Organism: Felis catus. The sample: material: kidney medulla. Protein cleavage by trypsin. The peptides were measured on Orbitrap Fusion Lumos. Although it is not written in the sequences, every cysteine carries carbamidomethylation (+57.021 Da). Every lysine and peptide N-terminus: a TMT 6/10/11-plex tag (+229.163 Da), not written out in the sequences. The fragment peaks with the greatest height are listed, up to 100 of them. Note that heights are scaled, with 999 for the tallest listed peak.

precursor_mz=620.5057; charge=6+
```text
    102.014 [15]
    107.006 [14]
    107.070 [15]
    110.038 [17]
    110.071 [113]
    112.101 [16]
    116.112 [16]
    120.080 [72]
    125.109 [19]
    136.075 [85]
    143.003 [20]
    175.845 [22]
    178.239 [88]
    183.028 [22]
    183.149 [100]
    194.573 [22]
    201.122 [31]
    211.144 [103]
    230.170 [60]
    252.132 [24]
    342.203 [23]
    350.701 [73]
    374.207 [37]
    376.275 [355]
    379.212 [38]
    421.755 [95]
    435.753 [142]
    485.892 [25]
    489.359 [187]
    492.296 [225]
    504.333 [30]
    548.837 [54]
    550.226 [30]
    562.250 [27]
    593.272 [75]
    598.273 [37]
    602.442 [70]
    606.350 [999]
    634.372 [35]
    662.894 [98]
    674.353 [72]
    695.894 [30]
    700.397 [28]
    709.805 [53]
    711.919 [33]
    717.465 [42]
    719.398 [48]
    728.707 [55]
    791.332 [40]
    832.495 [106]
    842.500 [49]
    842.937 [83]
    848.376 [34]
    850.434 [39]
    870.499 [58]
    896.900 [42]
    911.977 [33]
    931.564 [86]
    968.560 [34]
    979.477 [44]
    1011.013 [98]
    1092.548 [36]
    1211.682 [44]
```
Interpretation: RAQDGIILDLPLYPTHPQDFHEVDDLIK at M+1
Conf.: 0.55
Not ruled out: RAQDGIILDLPLYPTHPQ[Deamidated]DFHEVDDLIK (0.25); anything else (0.20)
Deamidation and a 13C precursor both add about 1 Da.
Fragment annotation (top candidate):
mz,ion
376.275,y1+
489.359,y2+
602.442,y3+
717.465,y4+
832.495,y5+
931.564,y6+
842.937,y12++
700.397,b4+
350.701,b4++
379.212,b5++
870.499,b6+
435.753,b6++
492.296,b7++
548.837,b8++
1211.682,b9+
606.350,b9++
662.894,b10++
842.500,a6+
183.149,internal LP-CO
211.144,internal LP
342.203,internal ILD
374.207,internal PLY
110.071,imm H
120.080,imm F
136.075,imm Y
230.170,intact tag